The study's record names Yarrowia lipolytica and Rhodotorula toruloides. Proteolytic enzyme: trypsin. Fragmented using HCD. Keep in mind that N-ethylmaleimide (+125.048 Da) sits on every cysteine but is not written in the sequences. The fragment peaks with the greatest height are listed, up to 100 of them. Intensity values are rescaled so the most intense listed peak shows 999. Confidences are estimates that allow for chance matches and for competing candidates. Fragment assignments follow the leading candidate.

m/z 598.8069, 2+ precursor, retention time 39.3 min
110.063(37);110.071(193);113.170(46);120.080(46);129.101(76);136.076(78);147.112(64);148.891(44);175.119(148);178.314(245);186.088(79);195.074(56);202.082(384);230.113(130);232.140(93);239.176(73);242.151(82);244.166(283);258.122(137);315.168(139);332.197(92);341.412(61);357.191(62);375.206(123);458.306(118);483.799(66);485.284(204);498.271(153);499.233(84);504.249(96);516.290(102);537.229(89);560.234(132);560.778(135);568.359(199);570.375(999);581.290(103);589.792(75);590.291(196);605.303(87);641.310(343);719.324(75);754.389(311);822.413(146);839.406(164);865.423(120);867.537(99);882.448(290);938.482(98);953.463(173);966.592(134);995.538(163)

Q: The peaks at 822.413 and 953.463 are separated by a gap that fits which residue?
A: The step is 131.050; methionine (M) has residue mass 131.040 and matches it.

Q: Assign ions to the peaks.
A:
| m/z | ion |
|---|---|
| 110.071 | imm(H) |
| 129.101 | y1-H2O |
| 147.112 | y1 |
| 202.082 | b2 |
| 242.151 | int. LQ |
| 244.166 | y2 |
| 315.168 | b3 |
| 375.206 | y3 |
| 498.271 | y8++ |
| 504.249 | y4 |
| 590.291 | p-NH3++ |
| 641.310 | y5 |
| 754.389 | y6 |
| 822.413 | b7 |
| 865.423 | y7-NH3 |
| 882.448 | y7 |
| 953.463 | b8 |
| 995.538 | y8 |

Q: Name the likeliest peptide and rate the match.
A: SNLQIHEMPK
Probability: 0.99